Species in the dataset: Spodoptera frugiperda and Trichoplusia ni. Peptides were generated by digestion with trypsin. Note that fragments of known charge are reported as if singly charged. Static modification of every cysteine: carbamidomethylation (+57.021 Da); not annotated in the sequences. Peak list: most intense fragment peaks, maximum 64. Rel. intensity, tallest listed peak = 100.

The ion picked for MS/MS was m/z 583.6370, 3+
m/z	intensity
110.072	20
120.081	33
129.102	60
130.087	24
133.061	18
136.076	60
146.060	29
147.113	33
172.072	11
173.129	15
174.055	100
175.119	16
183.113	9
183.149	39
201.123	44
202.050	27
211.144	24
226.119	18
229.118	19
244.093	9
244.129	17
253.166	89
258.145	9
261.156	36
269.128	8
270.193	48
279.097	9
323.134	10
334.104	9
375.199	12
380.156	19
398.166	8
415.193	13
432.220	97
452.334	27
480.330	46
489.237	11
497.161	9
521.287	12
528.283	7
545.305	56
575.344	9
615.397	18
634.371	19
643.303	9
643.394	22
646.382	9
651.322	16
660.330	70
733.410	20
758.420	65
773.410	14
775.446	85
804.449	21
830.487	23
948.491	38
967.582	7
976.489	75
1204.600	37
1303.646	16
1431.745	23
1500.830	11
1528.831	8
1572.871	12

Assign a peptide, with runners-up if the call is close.
LRPIYDW[Dioxidation]LDIGNNK
Assignment confidence: 90%

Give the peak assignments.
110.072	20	?
120.081	33	?
129.102	60	y1-H2O+
130.087	24	y1-NH3+
133.061	18	?
136.076	60	imm Y
146.060	29	?
147.113	33	y1+
172.072	11	internal GN
173.129	15	?
174.055	100	?
175.119	16	b3-H2O++
183.113	9	?
183.149	39	internal PI-CO
201.123	44	internal LD-CO
202.050	27	?
211.144	24	internal PI
226.119	18	?
229.118	19	internal LD
244.093	9	?
244.129	17	y2-NH3+
253.166	89	b2-NH3+
258.145	9	?
261.156	36	y2+
269.128	8	?
270.193	48	b2+
279.097	9	internal YD
323.134	10	?
334.104	9	internal DW[Dioxidation]
375.199	12	y3+
380.156	19	?
398.166	8	?
415.193	13	y4-NH3+
432.220	97	y4+
452.334	27	a4+
480.330	46	b4+
489.237	11	internal PIYD
497.161	9	?
521.287	12	?
528.283	7	y5-NH3+
545.305	56	y5+
575.344	9	?
615.397	18	a5+
634.371	19	?
643.303	9	y6-NH3+
643.394	22	b5+
646.382	9	?
651.322	16	?
660.330	70	y6+
733.410	20	?
758.420	65	b6+
773.410	14	y7+
775.446	85	?
804.449	21	?
830.487	23	?
948.491	38	a7+
967.582	7	?
976.489	75	b7+
1204.600	37	b9+
1303.646	16	?
1431.745	23	?
1500.830	11	?
1528.831	8	?
1572.871	12	?

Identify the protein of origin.
N-terminal acetyltransferase B complex subunit MDM20 homolog (LOC118274944, A0A9R0EXA3, Spodoptera frugiperda), residues 18 to 31 (not unique: other genes encoding it, 1).

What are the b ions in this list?
b2, b4, b5, b6, b7 and b9.